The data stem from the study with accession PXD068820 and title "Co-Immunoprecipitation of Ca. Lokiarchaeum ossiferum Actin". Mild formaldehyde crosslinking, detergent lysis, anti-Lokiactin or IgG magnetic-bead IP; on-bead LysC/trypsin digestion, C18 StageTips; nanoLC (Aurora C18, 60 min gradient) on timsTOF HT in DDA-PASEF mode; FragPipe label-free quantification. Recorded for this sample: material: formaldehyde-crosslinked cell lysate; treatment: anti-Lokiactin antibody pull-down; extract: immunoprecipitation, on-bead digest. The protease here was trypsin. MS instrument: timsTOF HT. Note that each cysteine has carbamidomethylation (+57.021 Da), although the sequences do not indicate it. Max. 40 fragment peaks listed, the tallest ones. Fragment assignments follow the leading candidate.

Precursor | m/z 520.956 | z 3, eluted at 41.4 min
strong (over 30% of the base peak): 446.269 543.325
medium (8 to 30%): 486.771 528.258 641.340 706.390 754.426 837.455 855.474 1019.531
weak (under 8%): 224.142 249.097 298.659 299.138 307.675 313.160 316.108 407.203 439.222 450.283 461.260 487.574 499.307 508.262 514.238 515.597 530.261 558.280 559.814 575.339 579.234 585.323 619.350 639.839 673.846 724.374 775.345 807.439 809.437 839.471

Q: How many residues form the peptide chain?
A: The peptide has 13 residues.

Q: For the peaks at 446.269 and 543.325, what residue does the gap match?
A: The gap is 97.056, which matches proline (P), residue mass 97.053.

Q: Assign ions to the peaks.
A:
m/z 446.269: y4
m/z 528.258: b4
m/z 543.325: y5
m/z 641.340: b5
m/z 706.390: y6
m/z 754.426: b6
m/z 807.439: y7
m/z 837.455: b7-H2O
m/z 855.474: b7

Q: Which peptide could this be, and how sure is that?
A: YVHQILTYPTLGR - 99%

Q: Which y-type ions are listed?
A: y4, y5, y6 and y7.

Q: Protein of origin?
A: PhoU domain-containing protein (NEF87_002339, A0ABY6HU34), residues 206 to 218.

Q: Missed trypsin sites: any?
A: Missed cleavages: none.

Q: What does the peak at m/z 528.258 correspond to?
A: The ion b4 gives the peak at m/z 528.258; it corresponds to the first 4 residues (YVHQ), charge 1+.